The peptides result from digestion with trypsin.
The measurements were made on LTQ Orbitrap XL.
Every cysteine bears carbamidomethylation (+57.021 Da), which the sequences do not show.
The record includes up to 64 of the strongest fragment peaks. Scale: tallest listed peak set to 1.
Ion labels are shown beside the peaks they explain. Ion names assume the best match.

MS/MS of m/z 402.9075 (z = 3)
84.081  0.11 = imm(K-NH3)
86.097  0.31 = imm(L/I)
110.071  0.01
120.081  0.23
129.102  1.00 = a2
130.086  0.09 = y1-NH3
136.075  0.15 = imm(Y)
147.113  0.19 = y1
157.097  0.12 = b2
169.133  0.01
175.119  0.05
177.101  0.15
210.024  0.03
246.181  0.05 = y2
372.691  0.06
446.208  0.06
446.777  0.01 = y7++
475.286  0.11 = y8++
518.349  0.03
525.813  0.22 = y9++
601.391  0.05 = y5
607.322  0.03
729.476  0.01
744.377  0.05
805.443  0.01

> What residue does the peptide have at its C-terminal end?
The residue is lysine (K).

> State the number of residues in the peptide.
The peptide has 11 residues.

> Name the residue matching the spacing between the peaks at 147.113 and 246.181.
The two peaks differ by 99.068; this matches valine (V), residue mass 99.068.

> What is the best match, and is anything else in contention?
GVTGYKLEIVK
Posterior probability: 99%

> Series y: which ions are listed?
y1, y2, y5, y7, y8 and y9.

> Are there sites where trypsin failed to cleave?
1 found, after K6.

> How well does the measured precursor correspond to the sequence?
Using the theoretical m/z of 402.9079, one obtains an error of -1.1 ppm.